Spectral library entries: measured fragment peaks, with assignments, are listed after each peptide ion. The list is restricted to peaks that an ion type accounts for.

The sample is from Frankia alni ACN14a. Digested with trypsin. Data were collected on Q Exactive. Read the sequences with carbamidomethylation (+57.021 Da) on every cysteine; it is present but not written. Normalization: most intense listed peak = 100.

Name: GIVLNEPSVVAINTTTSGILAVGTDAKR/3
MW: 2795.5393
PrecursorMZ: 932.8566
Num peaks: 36
213.160 13 int(IV)
228.134 14 int(LN)
244.093 20 int(NE)
266.150 16 int(PSV-H2O)
270.181 90 b3
284.160 19 int(PSV)
327.203 12 int(VLN)
357.175 11 int(LNE)
374.252 21 y3
454.268 29 int(PSVVA)
480.283 10 b5-NH3
609.326 16 b6-NH3
626.348 19 b6
647.347 55 y6
746.415 33 y7
817.453 39 y8
859.471 14 y17 2+
894.996 20 y18 2+
930.538 42 y9
944.531 20 y19 2+
1037.571 10 y21 2+
1043.613 11 y10
1086.108 100 y22 2+
1100.645 29 y11
1150.630 12 y23 2+
1187.675 30 y12
1207.658 19 y24 2+
1264.188 9 y25 2+
1288.725 32 y13
1389.772 31 y14
1490.822 26 y15
1587.839 9 y16-NH3
1604.864 62 y16
1717.948 26 y17
1788.987 33 y18
1888.057 12 y19
Match confidence: 99%

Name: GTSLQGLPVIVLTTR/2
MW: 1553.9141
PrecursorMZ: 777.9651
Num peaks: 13
175.119 7 y1
228.098 14 b3-H2O
299.172 6 int(LQG)
341.182 7 b4-H2O
490.298 5 y4
589.370 4 y5
639.346 4 b7-H2O
702.455 5 y6
898.573 100 y8
1011.659 7 y9
1068.676 46 y10
1179.714 4 y11-NH3
1196.739 21 y11
Match confidence: 99%

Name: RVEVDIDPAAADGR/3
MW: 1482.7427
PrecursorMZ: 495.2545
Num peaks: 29
112.087 4 Imm-R-NH3
115.087 14 int(AA-CO)
141.102 20 int(PA-CO)
143.081 14 int(AA)
158.092 6 y1-NH3
169.097 21 int(PA)
175.119 27 y1
201.123 11 int(VE-CO)
229.118 14 int(VE)
232.140 66 y2
240.135 8 int(PAA)
258.108 10 int(AAD)
284.123 6 int(DPA)
329.170 40 y7 2+
347.169 7 y3
355.160 5 int(DPAA)
385.219 13 b3
418.205 20 y4
426.198 7 int(PAAAD)
443.225 4 y9 2+
484.288 11 b4
489.241 56 y5
560.279 42 y6
582.286 6 b5-NH3
599.314 100 b5
657.331 59 y7
712.400 19 b6
810.399 5 b7-NH3
827.426 87 b7
Match confidence: 99%

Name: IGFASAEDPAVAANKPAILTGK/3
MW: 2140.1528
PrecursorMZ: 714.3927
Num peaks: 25
171.113 71 b2
204.134 24 y2
268.165 18 int(PAV)
276.134 20 int(GFA)
284.124 13 int(DPA)
305.181 35 y3
316.113 13 int(AED)
318.181 43 b3
339.203 13 int(PAVA)
403.146 13 int(SAED)
418.264 27 y4
675.909 100 y14 2+
699.439 62 y7
733.423 23 y15 2+
733.923 25 y15 2+ isotope
797.942 19 y16 2+
827.532 17 y8
876.978 47 y18 2+
912.499 17 y19 2+
912.998 24 y19 2+ isotope
941.584 27 y9
1012.620 44 y10
1083.656 83 y11
1182.728 21 y12
1350.812 44 y14
Match confidence: 99%

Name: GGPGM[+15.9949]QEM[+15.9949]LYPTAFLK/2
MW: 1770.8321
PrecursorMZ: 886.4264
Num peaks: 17
129.102 26 y1-H2O
130.087 17 y1-NH3
136.075 15 Imm-Y
147.113 34 y1
212.103 14 b3
260.197 26 y2
352.161 36 b5-CH4SO
407.267 27 y3
676.403 100 y6
797.403 31 y14-CH4SO 2+
829.402 15 y14 2+
839.465 36 y7
854.419 14 precursor-CH4SO 2+
952.552 14 y8
1035.588 16 y9-CH4SO
1099.583 16 y9
1228.634 15 y10
Match confidence: 99%

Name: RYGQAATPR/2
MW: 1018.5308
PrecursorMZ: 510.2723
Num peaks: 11
112.087 9 Imm-R-NH3
157.108 12 y1-H2O
158.091 10 y1-NH3
175.119 34 y1
255.145 45 y2-NH3
272.171 13 y2
501.270 15 precursor-H2O 2+
501.761 100 precursor-NH3 2+
700.379 12 y7
748.372 16 b7
863.431 13 y8
Match confidence: 99%